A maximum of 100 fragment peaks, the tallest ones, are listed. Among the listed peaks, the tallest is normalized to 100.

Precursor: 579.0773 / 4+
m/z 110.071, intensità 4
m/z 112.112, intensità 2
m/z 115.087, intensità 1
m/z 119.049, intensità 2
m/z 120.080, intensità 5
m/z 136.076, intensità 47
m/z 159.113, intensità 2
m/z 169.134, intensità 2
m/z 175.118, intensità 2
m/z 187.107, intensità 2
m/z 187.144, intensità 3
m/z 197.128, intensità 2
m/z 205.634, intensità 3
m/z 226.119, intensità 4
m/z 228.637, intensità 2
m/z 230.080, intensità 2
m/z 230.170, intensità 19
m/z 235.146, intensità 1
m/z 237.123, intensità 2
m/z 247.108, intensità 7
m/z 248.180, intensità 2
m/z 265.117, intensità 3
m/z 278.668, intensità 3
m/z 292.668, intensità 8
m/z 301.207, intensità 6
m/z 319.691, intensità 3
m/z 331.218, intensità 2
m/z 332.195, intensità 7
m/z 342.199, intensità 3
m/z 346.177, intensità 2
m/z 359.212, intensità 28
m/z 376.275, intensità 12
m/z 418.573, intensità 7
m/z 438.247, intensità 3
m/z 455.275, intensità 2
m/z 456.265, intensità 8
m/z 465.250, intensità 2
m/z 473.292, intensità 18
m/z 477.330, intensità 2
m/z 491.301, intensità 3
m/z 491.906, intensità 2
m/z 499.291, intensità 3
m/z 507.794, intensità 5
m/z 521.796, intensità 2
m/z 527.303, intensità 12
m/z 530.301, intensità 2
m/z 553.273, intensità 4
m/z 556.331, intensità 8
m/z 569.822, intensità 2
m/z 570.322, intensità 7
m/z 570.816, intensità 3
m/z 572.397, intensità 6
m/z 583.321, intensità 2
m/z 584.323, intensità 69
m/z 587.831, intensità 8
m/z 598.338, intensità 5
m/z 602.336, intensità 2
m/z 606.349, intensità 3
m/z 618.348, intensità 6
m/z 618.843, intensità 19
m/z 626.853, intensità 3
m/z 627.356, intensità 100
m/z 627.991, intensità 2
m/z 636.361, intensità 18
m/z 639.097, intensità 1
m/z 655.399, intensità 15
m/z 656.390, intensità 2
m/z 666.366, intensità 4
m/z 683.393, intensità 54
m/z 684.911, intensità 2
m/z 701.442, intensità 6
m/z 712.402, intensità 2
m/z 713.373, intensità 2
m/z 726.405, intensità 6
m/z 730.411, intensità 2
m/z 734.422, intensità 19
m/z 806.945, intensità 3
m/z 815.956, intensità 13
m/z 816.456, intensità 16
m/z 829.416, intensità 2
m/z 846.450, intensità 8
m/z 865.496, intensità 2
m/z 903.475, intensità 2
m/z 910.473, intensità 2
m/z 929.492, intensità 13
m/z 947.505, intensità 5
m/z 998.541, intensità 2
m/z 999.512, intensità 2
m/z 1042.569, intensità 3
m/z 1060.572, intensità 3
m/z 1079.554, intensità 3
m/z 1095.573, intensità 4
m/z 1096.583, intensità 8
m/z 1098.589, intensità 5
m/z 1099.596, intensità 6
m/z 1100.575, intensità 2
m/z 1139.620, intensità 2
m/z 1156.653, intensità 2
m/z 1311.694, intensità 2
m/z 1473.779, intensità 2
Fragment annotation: y9++ 627.356; b3 584.323; b4 683.393; Y immonium 136.076; b1 359.212; y11++ 734.422; y9-NH3++ 618.843; tag ion 230.170; y5 816.456; a4 655.399; b6-H2O 929.492; y12++ 815.956; y1 376.275; a3 556.331; b2 456.265; b5 846.450; y9+++ 418.573; YT-H2O internal 247.108; y8-NH3++ 570.322; y3 572.397; y4 701.442; y9-H2O++ 618.348; b6 947.505; PQ internal 226.119; PPSRD internal 553.273; b4-NH3 666.366; b7-H2O 1042.569; PPSR internal 438.247; YT internal 265.117; y7-NH3++ 521.796; y13++ 865.496; y7++ 530.301; y8 1156.653; YT-CO internal 237.123; LT[Dehydrated] internal 197.128; y8-H2O++ 569.822; b8-H2O 1139.620; a1 331.218; LT[Dehydrated]-CO internal 169.134
Candidate sequences:
#1 [TMT6plex]-EPQVYTLPPSRDELT[Dehydrated]K[TMT6plex] [0.40]
#2 [TMT6plex]-EPQVYTLPPSRDE[Dehydrated]LTK[TMT6plex] [0.15]
#3 [TMT6plex]-EPQVYT[Dehydrated]LPPSRDELTK[TMT6plex] [0.15]
#4 [TMT6plex]-EPQVYTLPPSRD[Dehydrated]ELTK[TMT6plex] [0.10]
Precursor neutral mass: 2312.280 Da

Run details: Source organism: Homo sapiens. The sample was digested using trypsin. These are HCD spectra acquired on Orbitrap Exploris 480.